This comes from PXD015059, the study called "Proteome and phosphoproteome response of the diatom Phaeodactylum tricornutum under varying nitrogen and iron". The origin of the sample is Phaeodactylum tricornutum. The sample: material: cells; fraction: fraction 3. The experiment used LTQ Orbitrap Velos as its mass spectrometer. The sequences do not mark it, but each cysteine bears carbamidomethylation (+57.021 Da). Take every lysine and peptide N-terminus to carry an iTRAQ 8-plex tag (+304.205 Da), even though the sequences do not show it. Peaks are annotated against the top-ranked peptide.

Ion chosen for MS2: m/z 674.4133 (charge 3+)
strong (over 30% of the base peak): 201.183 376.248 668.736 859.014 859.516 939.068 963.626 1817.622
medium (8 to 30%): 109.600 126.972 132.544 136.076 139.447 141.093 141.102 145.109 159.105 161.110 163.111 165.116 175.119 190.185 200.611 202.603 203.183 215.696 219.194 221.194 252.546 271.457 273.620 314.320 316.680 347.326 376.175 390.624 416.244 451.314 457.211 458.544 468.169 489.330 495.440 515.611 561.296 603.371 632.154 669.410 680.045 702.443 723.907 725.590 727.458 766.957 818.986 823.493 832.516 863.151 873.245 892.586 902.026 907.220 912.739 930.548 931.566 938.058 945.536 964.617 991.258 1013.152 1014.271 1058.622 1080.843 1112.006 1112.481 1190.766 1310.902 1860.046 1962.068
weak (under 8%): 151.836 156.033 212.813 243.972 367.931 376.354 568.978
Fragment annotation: 175.119 (y(1)+ +R); 892.586 (y(5)+); 963.626 (y(6)+ +A); 1190.766 (y(8)+ +NL); 766.957 (y(11)++ +NVE); 823.493 (y(12)++ +L); 376.248 (b(1)+ +A); 489.330 (b(2)+ +L); 603.371 (b(3)+ +N); 702.443 (b(4)+ +V); 945.536 (b(6)+ +EN); 1058.622 (b(7)+ +L); 668.736 (parent-NH3+++); 964.617 (y(6)+ isotope)
Suggested sequence: ALNVENLAATIKR - confident, 99%
Molecular formula: C75[13C]14H157N25[15N]2O25
Theoretical neutral mass: 2020.2254 Da
Bond coverage: 9 of 12
Neutral mass: 2020.218 Da
Residues the ladder does not order: A9-K12